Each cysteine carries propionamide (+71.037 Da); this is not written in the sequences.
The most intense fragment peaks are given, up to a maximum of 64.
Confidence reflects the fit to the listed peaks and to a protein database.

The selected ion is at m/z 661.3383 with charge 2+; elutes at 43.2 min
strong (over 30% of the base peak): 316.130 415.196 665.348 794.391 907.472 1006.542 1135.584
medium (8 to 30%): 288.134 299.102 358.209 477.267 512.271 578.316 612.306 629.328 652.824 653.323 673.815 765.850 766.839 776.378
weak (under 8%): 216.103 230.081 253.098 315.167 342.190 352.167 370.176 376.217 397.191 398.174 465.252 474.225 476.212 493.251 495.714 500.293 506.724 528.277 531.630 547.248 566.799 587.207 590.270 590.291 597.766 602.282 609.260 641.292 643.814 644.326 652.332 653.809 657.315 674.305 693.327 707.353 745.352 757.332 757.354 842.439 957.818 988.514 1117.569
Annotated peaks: 288.134 is a2; 316.130 is b2; 358.209 is y3-H2O; 376.217 is y3; 397.191 is b3-H2O; 415.196 is b3; 477.267 is y4; 528.277 is b4; 578.316 is y5; 629.328 is a5; 652.332 is precursor-H2O^2; 652.824 is precursor-NH3^2; 653.323 is precursor-NH3^2 M+1; 657.315 is b5; 665.348 is y6; 776.378 is y7-H2O; 794.391 is y7; 907.472 is y8; 988.514 is y9-H2O; 1006.542 is y9; 1117.569 is y10-H2O; 1135.584 is y10
Match: WEVLESTTQTK 0.99
Modifications: none
Formula: C58H92N14O21
Error: +4.5 ppm
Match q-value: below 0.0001
Protein: Spectrin beta chain, non-erythrocytic 1 (SPTBN1, Q01082)
Precursor neutral mass: 1320.662 Da
Termini: one end was not made by the enzyme
Residues whose order the peaks leave open: Q9-K11

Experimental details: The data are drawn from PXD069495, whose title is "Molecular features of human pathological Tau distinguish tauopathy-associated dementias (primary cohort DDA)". The sample material stems from Homo sapiens. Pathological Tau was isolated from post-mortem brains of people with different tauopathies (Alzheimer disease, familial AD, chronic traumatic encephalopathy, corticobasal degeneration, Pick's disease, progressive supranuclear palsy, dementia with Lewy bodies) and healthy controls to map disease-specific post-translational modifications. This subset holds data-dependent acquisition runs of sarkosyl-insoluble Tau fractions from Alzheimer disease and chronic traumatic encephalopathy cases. The sample: material: cerebral cortex; clinical group: chronic traumatic encephalopathy; extract: sarkosyl-insoluble fraction. Digestion enzyme: trypsin. For these measurements the instrument was timsTOF Pro.